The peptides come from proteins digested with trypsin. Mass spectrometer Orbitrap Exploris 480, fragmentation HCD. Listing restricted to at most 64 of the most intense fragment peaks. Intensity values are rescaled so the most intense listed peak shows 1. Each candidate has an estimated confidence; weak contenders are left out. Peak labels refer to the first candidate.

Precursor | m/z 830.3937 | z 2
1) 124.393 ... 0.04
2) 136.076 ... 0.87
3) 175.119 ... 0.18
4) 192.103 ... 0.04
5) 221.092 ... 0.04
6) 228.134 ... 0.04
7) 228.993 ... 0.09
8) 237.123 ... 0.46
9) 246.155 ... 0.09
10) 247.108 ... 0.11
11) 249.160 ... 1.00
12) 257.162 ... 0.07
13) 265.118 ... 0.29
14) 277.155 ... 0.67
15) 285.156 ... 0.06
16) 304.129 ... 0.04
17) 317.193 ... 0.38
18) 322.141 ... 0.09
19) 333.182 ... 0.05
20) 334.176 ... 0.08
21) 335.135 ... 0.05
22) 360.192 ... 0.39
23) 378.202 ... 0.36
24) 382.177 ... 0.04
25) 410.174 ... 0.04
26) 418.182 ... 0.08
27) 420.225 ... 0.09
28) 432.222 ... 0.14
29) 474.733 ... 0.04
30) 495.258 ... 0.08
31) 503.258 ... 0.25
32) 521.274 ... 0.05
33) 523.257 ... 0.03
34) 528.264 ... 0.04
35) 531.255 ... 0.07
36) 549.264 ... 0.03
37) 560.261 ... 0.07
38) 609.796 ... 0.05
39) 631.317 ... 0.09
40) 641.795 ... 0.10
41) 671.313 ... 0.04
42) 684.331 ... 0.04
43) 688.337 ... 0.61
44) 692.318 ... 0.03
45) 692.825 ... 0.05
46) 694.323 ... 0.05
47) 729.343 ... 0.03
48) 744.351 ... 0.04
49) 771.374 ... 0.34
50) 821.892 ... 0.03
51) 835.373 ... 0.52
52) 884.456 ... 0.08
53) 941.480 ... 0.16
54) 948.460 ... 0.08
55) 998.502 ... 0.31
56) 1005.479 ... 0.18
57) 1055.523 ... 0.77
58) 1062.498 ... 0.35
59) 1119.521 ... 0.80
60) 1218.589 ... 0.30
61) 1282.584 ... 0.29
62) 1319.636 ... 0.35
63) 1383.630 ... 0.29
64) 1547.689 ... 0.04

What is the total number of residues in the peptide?
16 residues in total.

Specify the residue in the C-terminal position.
R, arginine.

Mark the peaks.
y1 +R (175.119), y2 +A (246.155), y3 +A (317.193), y4 +D (432.222), y5 +A (503.258), y6 +Q (631.317), y7 +G (688.337), y8 +M(+15.99) (835.373), y9 +I (948.460), y9++ (474.733), y10 +G (1005.479), y11 +G (1062.498), y12 +G (1119.521), y12++ (560.261), y13 +Y (1282.584), y13++ (641.795), y14 +T (1383.630), y14++ (692.318), b2 +IY (277.155), b3 +T (378.202), y7-NH3 (671.313), y8-CH4SO (771.374), y9-CH4SO (884.456), y10-CH4SO (941.480), y11-CH4SO (998.502), y12-CH4SO (1055.523), y12-CH4SO++ (528.264), y13-CH4SO (1218.589), y13-CH4SO++ (609.796), y14-CH4SO (1319.636), b3-H2O (360.192), b4-H2O (523.257), b7-H2O (694.323), a2 (249.160), int YG (221.092), int GGI (228.134), int YT-CO (237.123), int YT-H2O (247.108), int YT (265.118), int GGGI (285.156), int TYG-H2O (304.129), int TYG (322.141), int YGGG (335.135), imm Y (136.076), y14++ isotope (692.825)

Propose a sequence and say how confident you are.
IYTYGGGIM(+15.99)GQADAAR
Confidence: 0.99
Next best: none

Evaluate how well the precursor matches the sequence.
Taking 830.3934 as the calculated m/z, the error equals +0.4 ppm.

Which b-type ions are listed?
b2 and b3.

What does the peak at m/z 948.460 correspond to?
At m/z 948.460 the ion is y9, which denotes the last 9 residues (IMGQADAAR), charge 1+.

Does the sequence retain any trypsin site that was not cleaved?
None were missed.